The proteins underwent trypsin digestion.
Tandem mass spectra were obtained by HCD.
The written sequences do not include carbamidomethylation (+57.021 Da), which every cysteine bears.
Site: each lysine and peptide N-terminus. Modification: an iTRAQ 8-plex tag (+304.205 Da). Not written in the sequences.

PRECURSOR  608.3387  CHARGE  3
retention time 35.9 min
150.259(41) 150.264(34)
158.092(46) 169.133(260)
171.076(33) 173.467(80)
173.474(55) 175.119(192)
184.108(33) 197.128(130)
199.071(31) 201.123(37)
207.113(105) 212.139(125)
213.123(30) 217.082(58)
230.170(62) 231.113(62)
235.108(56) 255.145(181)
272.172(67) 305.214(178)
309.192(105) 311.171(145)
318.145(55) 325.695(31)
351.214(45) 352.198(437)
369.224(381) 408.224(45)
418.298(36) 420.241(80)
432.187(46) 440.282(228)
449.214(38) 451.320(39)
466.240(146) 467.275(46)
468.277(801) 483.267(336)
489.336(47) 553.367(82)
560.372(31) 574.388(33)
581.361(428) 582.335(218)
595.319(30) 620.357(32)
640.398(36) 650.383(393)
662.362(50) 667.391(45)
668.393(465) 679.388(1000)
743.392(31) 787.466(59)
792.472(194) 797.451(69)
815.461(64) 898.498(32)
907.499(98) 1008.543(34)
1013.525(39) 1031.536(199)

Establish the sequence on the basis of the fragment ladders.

The uncharged mass of the precursor at m/z 608.3387 (3+) is 1821.994 Da.

Start at 19.018 (water plus a proton) and follow the y series from the C-terminus:
y1 175.119: +156.101 = R
y2 272.172: +97.053 = P
y3 369.224: +97.052 = P
y4 483.267: +114.043 = N
y5 582.335: +99.068 = V
y6 679.388: +97.053 = P
y7 792.472: +113.084 = L/I
y8 907.499: +115.027 = D
y9 1008.543: +101.044 = T
What remains between the final y ion and the whole peptide (MH+)? 814.46 = residues not identified by this step

Here is the b series, read from the N-terminus and starting from a proton (1.007):
b1 468.277: +467.270 = Y with the terminal +304.21
b2 581.361: +113.084 = L/I
b3 668.393: +87.032 = S
b4 815.461: +147.068 = F
b6 1031.536: +216.075 = perhaps D + T, or E + S (order unknown)

Peptide matched to the spectrum: YISFTDLPVNPPR, computed mass 1821.993 Da. The masses do not tell L from I, so that choice is not read from the ladders.

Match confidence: 0.99
Fragment matches:
y6: 679.39
b1: 468.28
b3: 668.39
y3-NH3: 352.20
b2: 581.36
b3-H2O: 650.38
y3: 369.22
y4: 483.27
internal PV-CO: 169.13
a1: 440.28
y5: 582.34
b6: 1031.54
y7: 792.47
y1: 175.12
y2-NH3: 255.15
tag ion: 305.21
y4-NH3: 466.24
internal PVN: 311.17
internal PV: 197.13
internal SF-CO: 207.11
y8: 907.50
a2: 553.37
b4-H2O: 797.45
y2: 272.17
b4: 815.46
a4: 787.47
internal TD: 217.08
internal SF: 235.11
y6-NH3: 662.36
y1-NH3: 158.09
internal PVNP: 408.22
y3-H2O: 351.21
b6-H2O: 1013.53
internal IS: 201.12
a3: 640.40
y9: 1008.54
b5-H2O: 898.50
internal TD-H2O: 199.07